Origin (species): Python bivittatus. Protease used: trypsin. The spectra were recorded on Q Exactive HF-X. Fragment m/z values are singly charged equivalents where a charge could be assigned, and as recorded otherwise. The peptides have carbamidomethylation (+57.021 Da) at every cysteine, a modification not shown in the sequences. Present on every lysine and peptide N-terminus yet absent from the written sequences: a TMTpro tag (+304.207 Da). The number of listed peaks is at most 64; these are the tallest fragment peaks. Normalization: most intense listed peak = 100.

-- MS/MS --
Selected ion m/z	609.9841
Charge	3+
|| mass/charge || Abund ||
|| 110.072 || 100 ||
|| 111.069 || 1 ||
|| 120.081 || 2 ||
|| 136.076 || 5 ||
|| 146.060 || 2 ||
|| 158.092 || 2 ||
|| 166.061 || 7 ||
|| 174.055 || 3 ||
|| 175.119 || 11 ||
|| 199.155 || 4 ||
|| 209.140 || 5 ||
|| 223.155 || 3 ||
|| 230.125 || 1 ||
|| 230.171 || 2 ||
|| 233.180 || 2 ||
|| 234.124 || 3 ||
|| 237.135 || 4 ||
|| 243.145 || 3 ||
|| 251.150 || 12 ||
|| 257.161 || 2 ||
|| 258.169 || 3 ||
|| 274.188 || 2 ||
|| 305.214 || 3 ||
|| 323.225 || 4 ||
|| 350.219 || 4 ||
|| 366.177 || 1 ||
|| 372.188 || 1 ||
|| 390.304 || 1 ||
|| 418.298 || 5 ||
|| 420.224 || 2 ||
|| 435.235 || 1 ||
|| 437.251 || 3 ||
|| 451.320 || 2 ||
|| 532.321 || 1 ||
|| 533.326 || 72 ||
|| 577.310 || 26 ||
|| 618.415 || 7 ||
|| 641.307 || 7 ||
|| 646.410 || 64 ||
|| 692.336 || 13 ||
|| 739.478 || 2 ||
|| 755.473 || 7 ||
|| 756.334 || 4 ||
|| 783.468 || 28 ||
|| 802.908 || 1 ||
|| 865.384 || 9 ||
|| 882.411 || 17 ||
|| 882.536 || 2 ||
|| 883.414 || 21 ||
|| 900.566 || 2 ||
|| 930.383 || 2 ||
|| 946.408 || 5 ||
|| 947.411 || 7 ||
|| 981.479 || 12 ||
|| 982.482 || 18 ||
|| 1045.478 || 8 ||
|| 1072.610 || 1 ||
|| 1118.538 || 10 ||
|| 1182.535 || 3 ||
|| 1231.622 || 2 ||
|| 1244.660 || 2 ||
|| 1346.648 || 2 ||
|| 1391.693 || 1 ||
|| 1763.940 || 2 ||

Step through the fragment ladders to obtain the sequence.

Precursor m/z 609.9841 at 3+ works out to 1826.930 Da neutral mass.

y series, reading in from the C-terminus, initial value water plus a proton (19.018):
y1 175.119: +156.101 = R
y2 274.188: +99.069 = V
y3 437.251: +163.063 = Y
y5 641.307: +204.056 = a gap (could be G + M(+15.99), in either order)
y6 756.334: +115.027 = D
y7 946.408: +190.074 = W(+3.99)
y8 1045.478: +99.070 = V
y9 1182.535: +137.057 = H
From the end of the y ladder to the whole peptide (MH+): 645.40 = unidentified residues

b series from the N-terminal end, starting value H+ (1.007):
b1 418.298: +417.291 = L/I with the terminal +304.21
b2 533.326: +115.028 = D
b3 646.410: +113.084 = L/I
b4 783.468: +137.058 = H
b5 882.536: +99.068 = V
b6 1072.610: +190.074 = W(+3.99)
b8 1244.660: +172.050 = a gap (could be D + G, in either order)
b9 1391.693: +147.033 = M(+15.99)
From: last b ion; to: whole peptide (MH+ - H2O); difference: 418.23 = unidentified residues

Across the two ladders, b 1244.660 to the complement of y 641.307: 57.02 = G

LDIHVW(+3.99)DGM(+15.99)YVR matches; calculated mass 1826.931 Da. Caveat: nothing in these steps tells L from I.

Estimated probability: 0.90
Peak annotations:
110.072  immonium H
136.076  immonium Y
158.092  y_1-NH3
175.119  y_1
209.140  internal HV-CO
223.155  internal IH-CO
237.135  internal HV
251.150  internal IH
257.161  y_2-NH3
274.188  y_2
305.214  tag ion
350.219  internal IHV
366.177  internal DIH
390.304  a_1
418.298  b_1
420.224  y_3-NH3
437.251  y_3
533.326  b_2
577.310  y_5-CH4SO
618.415  a_3
641.307  y_5
646.410  b_3
692.336  y_6-CH4SO
755.473  a_4
756.334  y_6
783.468  b_4
882.411  y_7-CH4SO
882.536  b_5
946.408  y_7
981.479  y_8-CH4SO
1045.478  y_8
1072.610  b_6
1118.538  y_9-CH4SO
1182.535  y_9
1231.622  y_10-CH4SO
1244.660  b_8
1346.648  y_11-CH4SO
1391.693  b_9